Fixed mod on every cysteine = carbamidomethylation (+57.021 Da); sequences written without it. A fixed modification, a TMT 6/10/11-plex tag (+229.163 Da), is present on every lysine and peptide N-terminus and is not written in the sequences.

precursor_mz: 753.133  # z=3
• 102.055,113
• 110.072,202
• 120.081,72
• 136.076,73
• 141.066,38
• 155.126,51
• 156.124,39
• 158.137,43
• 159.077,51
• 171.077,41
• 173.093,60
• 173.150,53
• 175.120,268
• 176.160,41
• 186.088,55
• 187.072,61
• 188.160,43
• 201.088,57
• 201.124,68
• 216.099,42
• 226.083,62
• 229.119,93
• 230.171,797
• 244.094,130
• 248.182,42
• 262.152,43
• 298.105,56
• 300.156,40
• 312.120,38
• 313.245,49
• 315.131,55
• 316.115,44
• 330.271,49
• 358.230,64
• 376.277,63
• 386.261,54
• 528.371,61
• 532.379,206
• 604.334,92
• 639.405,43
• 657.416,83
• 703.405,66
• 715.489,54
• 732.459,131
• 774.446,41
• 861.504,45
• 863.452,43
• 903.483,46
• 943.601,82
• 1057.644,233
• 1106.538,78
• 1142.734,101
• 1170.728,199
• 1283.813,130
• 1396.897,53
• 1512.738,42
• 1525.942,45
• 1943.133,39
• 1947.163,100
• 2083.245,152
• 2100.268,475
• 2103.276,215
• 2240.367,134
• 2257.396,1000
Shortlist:
1. QKVENLLLEAEKR (prob. 0.99)
Chemical formula: C92[13C]12H180N23[15N]3O28
Backbone bonds with an ion: 10 of 12
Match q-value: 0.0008
Precursor neutral mass: 2256.377 Da
Fragment assignments:
• 102.055,113 = imm(E)
• 110.072,202 = none
• 120.081,72 = none
• 136.076,73 = none
• 141.066,38 = none
• 155.126,51 = none
• 156.124,39 = none
• 158.137,43 = none
• 159.077,51 = none
• 171.077,41 = none
• 173.093,60 = none
• 173.150,53 = none
• 175.120,268 = y1
• 176.160,41 = none
• 186.088,55 = none
• 187.072,61 = none
• 188.160,43 = none
• 201.088,57 = none
• 201.124,68 = none
• 216.099,42 = none
• 226.083,62 = none
• 229.119,93 = none
• 230.171,797 = whole tag
• 244.094,130 = none
• 248.182,42 = none
• 262.152,43 = none
• 298.105,56 = none
• 300.156,40 = none
• 312.120,38 = none
• 313.245,49 = none
• 315.131,55 = none
• 316.115,44 = none
• 330.271,49 = none
• 358.230,64 = b1
• 376.277,63 = none
• 386.261,54 = none
• 528.371,61 = none
• 532.379,206 = y2
• 604.334,92 = none
• 639.405,43 = none
• 657.416,83 = none
• 703.405,66 = none
• 715.489,54 = b2
• 732.459,131 = y4
• 774.446,41 = none
• 861.504,45 = y5
• 863.452,43 = none
• 903.483,46 = none
• 943.601,82 = b4
• 1057.644,233 = b5
• 1106.538,78 = none
• 1142.734,101 = a6
• 1170.728,199 = b6
• 1283.813,130 = b7
• 1396.897,53 = b8
• 1512.738,42 = none
• 1525.942,45 = b9
• 1943.133,39 = none
• 1947.163,100 = none
• 2083.245,152 = none
• 2100.268,475 = none
• 2103.276,215 = none
• 2240.367,134 = none
• 2257.396,1000 = precursor

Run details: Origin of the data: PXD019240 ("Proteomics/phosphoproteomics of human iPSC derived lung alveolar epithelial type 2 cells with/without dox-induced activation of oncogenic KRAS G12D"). The material is from Homo sapiens. Recorded for this sample: strain: iPSC line with NKX2-1 GFP and SFTPC tdTomato reporters; material: iPSC-derived alveolar epithelial type 2 cells; genotype: doxycycline-inducible KRAS G12D in AAVS1; extract: whole proteome; tmt mix: doxycycline vs vehicle. Digestion was done with trypsin. Note that the instrument was Q Exactive HF-X. Note that fragments of known charge are reported as if singly charged.